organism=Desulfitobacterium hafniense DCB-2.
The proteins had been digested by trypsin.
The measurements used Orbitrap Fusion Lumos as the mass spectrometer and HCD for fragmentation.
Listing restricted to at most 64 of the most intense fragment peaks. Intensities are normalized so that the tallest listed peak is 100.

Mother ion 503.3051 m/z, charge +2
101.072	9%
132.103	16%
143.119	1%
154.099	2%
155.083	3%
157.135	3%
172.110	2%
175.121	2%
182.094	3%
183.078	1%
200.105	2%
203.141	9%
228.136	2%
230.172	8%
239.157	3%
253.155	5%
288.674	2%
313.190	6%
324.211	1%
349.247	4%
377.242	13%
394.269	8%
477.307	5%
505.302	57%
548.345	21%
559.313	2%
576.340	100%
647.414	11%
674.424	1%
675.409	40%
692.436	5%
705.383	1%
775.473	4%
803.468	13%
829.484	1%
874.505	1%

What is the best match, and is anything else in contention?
{"(+229.16)-FQAVQAL": "99%"}

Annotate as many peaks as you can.
101.072: immonium Q; 132.103: y1; 172.110: internal QA-CO; 200.105: internal QA; 203.141: y2; 228.136: internal VQ; 230.172: tag ion; 313.190: y3-H2O; 349.247: a1; 377.242: b1; 477.307: a2; 505.302: b2; 548.345: a3; 559.313: b3-NH3; 576.340: b3; 647.414: a4; 675.409: b4; 775.473: a5; 803.468: b5; 874.505: b6